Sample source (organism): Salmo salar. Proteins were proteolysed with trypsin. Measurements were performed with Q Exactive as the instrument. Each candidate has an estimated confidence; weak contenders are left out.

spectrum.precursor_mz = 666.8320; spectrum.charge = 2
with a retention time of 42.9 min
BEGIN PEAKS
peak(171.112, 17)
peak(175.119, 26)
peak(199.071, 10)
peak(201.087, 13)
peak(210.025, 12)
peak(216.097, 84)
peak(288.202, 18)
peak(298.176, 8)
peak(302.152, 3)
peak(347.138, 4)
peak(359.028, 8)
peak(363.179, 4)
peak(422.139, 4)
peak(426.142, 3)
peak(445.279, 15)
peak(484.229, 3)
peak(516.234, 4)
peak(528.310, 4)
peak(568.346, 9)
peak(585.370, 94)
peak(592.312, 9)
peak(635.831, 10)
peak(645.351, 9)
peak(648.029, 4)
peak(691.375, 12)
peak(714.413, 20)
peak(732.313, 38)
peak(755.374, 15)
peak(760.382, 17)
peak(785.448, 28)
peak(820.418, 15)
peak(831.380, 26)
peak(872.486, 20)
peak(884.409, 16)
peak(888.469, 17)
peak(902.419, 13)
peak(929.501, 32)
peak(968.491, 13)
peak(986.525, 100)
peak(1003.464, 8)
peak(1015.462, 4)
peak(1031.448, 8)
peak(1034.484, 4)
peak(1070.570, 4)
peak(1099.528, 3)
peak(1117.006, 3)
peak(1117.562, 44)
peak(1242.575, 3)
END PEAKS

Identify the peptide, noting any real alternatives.
#1 TNMGGSAEPTVIR | 99%

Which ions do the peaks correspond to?
y1 +R (175.119) | y2 +I (288.202) | y5 +PTV (585.370) | y6 +E (714.413) | y7 +A (785.448) | y8 +S (872.486) | y9 +G (929.501) | y10 +G (986.525) | y11 +M (1117.562) | b2 +TN (216.097) | b3 +M (347.138) | y5-NH3 (568.346) | b2-NH3 (199.071) | int. AE (201.087) | int. PTV (298.176)

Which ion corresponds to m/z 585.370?
It is y5 at m/z 585.370: the last 5 residues (PTVIR), charge 1+.

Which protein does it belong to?
C3/C5 convertase (LOC106569366, A0ABM3CUK0), residues 380 to 392.

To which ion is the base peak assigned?
m/z 986.525 is assigned as y10, that is, the last 10 residues (GGSAEPTVIR), charge 1+.